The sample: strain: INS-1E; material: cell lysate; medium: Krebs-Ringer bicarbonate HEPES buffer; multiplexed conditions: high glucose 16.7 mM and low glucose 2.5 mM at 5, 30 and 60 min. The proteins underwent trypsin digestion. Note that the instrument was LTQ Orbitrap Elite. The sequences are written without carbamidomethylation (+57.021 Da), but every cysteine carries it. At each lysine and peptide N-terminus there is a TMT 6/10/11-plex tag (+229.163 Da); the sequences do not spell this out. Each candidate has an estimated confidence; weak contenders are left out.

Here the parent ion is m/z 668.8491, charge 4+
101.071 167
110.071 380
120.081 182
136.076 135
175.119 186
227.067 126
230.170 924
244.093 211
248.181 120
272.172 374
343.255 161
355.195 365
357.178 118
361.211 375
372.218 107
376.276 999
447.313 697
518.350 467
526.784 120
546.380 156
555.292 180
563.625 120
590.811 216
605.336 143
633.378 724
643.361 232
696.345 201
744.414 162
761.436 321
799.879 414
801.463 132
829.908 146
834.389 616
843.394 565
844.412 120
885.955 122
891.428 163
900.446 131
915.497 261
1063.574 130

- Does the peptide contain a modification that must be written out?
  The answer is no.

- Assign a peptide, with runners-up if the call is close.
  1. MPFPVNHGASSEDSLLQDAAK (0.99)

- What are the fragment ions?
  101.071 imm Q, 110.071 imm H, 120.081 imm F, 230.170 cleaved tag, 244.093 int QD, 357.178 int LQD, 361.211 b1, 372.218 y5-H2O²⁺, 376.276 y1, 447.313 y2, 518.350 y3, 526.784 b7²⁺, 555.292 b8²⁺, 590.811 b9²⁺, 605.336 b3, 633.378 y4, 744.414 y5-NH3, 761.436 y5, 799.879 b13²⁺, 834.389 b14-H2O²⁺, 843.394 b14²⁺, 891.428 b15-NH3²⁺, 915.497 b6

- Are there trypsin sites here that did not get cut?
  There are none.

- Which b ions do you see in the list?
  b1, b3, b6, b7, b8, b9, b13 and b14.